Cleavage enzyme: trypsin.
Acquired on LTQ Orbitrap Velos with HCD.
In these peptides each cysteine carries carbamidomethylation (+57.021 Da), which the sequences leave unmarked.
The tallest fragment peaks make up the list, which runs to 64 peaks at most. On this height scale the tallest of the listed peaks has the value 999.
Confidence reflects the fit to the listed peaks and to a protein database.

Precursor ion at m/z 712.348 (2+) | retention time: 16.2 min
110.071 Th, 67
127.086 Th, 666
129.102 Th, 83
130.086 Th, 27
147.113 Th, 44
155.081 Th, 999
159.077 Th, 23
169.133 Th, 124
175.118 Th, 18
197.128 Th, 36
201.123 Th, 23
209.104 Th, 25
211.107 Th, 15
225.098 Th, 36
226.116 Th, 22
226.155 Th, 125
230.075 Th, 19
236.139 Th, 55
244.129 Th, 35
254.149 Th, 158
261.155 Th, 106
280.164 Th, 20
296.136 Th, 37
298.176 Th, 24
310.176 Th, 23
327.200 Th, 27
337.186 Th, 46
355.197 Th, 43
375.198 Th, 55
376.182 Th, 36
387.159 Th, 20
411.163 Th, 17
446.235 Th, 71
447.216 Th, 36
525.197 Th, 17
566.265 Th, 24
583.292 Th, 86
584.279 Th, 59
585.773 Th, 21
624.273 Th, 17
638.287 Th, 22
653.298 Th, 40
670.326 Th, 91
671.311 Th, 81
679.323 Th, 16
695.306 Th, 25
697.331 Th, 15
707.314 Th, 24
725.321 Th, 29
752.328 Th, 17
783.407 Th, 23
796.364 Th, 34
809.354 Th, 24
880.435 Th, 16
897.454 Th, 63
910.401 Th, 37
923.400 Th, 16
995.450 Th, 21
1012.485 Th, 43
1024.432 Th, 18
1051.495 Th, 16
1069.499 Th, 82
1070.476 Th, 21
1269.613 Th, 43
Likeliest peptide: GPVTGN(+0.98)NISHANNK 98%
Modifications: deamidation on N6 | Formula: C58H94N20O22 | Theoretical neutral mass: 1422.6852 Da | Cleavages seen: 12 of 13 | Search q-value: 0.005 | Precursor neutral mass: 1422.681 Da | Residues the ladder does not order: G1-P2
Interpreted peaks:
110.071 Th, 67 (imm(H))
127.086 Th, 666 (a2)
129.102 Th, 83 (y1-H2O)
130.086 Th, 27 (y1-NH3)
147.113 Th, 44 (y1)
155.081 Th, 999 (b2)
159.077 Th, 23 (TG internal)
169.133 Th, 124 (PV-CO internal)
175.118 Th, 18 (unassigned)
197.128 Th, 36 (PV internal)
201.123 Th, 23 (VT internal)
209.104 Th, 25 (HA internal)
211.107 Th, 15 (unassigned)
225.098 Th, 36 (SH internal)
226.116 Th, 22 (unassigned)
226.155 Th, 125 (a3)
230.075 Th, 19 (N(+0.98)N internal)
236.139 Th, 55 (b3-H2O)
244.129 Th, 35 (y2-NH3)
254.149 Th, 158 (b3)
261.155 Th, 106 (y2)
280.164 Th, 20 (PVT-H2O internal)
296.136 Th, 37 (SHA internal)
298.176 Th, 24 (PVT internal)
310.176 Th, 23 (unassigned)
327.200 Th, 27 (a4)
337.186 Th, 46 (b4-H2O)
355.197 Th, 43 (b4)
375.198 Th, 55 (y3)
376.182 Th, 36 (unassigned)
387.159 Th, 20 (unassigned)
411.163 Th, 17 (unassigned)
446.235 Th, 71 (y4)
447.216 Th, 36 (unassigned)
525.197 Th, 17 (unassigned)
566.265 Th, 24 (y5-NH3)
583.292 Th, 86 (y5)
584.279 Th, 59 (unassigned)
585.773 Th, 21 (y11++)
624.273 Th, 17 (unassigned)
638.287 Th, 22 (unassigned)
653.298 Th, 40 (y6-NH3)
670.326 Th, 91 (y6)
671.311 Th, 81 (unassigned)
679.323 Th, 16 (unassigned)
695.306 Th, 25 (unassigned)
697.331 Th, 15 (unassigned)
707.314 Th, 24 (unassigned)
725.321 Th, 29 (unassigned)
752.328 Th, 17 (unassigned)
783.407 Th, 23 (y7)
796.364 Th, 34 (unassigned)
809.354 Th, 24 (unassigned)
880.435 Th, 16 (unassigned)
897.454 Th, 63 (y8)
910.401 Th, 37 (unassigned)
923.400 Th, 16 (unassigned)
995.450 Th, 21 (y9-NH3)
1012.485 Th, 43 (y9)
1024.432 Th, 18 (unassigned)
1051.495 Th, 16 (y10-H2O)
1069.499 Th, 82 (y10)
1070.476 Th, 21 (unassigned)
1269.613 Th, 43 (y12)